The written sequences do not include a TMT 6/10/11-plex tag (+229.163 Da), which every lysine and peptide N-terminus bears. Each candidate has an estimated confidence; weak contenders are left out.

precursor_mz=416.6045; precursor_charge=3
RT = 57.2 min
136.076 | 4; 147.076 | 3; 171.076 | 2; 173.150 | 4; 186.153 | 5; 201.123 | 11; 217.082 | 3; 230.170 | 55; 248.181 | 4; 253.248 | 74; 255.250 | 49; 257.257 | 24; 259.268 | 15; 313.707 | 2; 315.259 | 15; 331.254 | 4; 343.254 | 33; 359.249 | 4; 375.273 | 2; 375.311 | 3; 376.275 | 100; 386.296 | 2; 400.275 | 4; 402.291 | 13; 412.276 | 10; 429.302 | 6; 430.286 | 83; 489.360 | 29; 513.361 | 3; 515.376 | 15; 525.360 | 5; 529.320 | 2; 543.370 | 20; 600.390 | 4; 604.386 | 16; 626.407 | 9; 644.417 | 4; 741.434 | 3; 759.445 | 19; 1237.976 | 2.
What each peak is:
m/z 201.123: int SL
m/z 217.082: int TD
m/z 230.170: intact tag
m/z 315.259: a1+
m/z 343.254: b1+
m/z 359.249: y1-NH3+
m/z 376.275: y1+
m/z 402.291: a2+
m/z 412.276: b2-H2O+
m/z 430.286: b2+
m/z 489.360: y2+
m/z 515.376: a3+
m/z 525.360: b3-H2O+
m/z 543.370: b3+
m/z 604.386: y3+
m/z 626.407: b4-H2O+
m/z 644.417: b4+
m/z 741.434: b5-H2O+
m/z 759.445: b5+
Candidate: LSLTDLK
Est. probability: 0.50
Other candidates: LSLTDIK (0.50)
The I/L forms fit the peaks equally well.
Precursor neutral mass: 1246.792 Da

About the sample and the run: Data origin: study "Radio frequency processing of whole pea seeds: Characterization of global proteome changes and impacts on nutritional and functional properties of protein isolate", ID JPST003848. The sample material stems from Lathyrus oleraceus subsp. oleraceus. Sample conditions: material: seed protein isolate. Protease: trypsin. Acquisition was done on Q Exactive.